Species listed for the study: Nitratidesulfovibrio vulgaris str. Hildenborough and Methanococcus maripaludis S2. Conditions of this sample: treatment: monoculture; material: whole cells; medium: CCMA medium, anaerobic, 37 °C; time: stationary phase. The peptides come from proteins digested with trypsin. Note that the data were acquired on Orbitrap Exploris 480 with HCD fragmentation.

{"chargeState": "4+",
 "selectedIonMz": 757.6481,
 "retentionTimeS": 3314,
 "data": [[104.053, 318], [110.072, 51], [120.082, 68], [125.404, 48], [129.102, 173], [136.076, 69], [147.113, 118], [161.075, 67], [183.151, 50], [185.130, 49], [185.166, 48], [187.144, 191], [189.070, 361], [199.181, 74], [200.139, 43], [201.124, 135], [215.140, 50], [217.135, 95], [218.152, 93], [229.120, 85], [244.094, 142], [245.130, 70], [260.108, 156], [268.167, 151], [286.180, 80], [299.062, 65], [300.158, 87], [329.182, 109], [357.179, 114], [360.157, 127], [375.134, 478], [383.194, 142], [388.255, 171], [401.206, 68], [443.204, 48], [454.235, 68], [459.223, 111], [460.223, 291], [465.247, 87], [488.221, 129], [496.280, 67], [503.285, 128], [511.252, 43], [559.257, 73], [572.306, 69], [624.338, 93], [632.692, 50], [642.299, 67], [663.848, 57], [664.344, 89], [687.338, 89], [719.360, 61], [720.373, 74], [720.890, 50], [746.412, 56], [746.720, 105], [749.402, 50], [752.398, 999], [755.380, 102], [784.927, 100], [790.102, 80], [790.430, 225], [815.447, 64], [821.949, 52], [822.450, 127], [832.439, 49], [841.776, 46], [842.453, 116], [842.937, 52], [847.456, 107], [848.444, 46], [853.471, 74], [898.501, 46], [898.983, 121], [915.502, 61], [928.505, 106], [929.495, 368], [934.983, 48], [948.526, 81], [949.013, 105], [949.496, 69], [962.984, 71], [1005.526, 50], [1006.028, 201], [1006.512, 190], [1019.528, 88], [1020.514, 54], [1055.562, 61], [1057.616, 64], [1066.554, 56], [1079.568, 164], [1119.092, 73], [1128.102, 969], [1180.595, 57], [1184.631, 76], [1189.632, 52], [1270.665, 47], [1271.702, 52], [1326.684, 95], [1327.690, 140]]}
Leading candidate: MGADIATIPFDVLDKLFNHPLTDN(deam)GIAK
Conf.: weak, 60%
Not ruled out: MGADIATIPFDVIDKLFNHPLTDN(deam)GIAK, very weak, 35%
Mass alone cannot separate the I and L versions.
Measured neutral mass: 3026.563 Da
Assigned peaks, assuming the first: 147.113 (y1); 218.152 (y2); 388.255 (y4); 503.285 (y5); 719.360 (y7); 832.439 (y8); 929.495 (y9); 465.247 (y9^2); 1066.554 (y10); 1180.595 (y11); 1327.690 (y12); 664.344 (y12^2); 720.890 (y13^2); 784.927 (y14^2); 842.453 (y15^2); 898.983 (y16^2); 948.526 (y17^2); 632.692 (y17^3); 1006.028 (y18^2); 1079.568 (y19^2); 1128.102 (y20^2); 752.398 (y20^3); 1184.631 (y21^2); 790.102 (y21^3); 1270.665 (y23^2); 847.456 (y23^3); 189.070 (b2); 260.108 (b3); 375.134 (b4); 488.221 (b5); 559.257 (b6); 129.102 (y1-H2O); 200.139 (y2-H2O); 201.124 (y2-NH3); 1119.092 (y20-H2O^2); 642.299 (b7-H2O); 755.380 (b8-H2O); 1326.684 (b13-H2O); 161.075 (a2); 460.223 (a5); 185.130 (int IA); 187.144 (int TI-CO); 215.140 (int TI); 217.135 (int PF-CO); 229.120 (int DI); 244.094 (int GAD); 245.130 (int PF); 268.167 (int IAT-H2O); 286.180 (int IAT); 300.158 (int ADI); 357.179 (int GADI); 360.157 (int PFD); 401.206 (int DIAT); 459.223 (int PFDV); 572.306 (int PFDVL); 687.338 (int PFDVLD); 104.053 (imm M); 110.072 (imm H); 120.082 (imm F)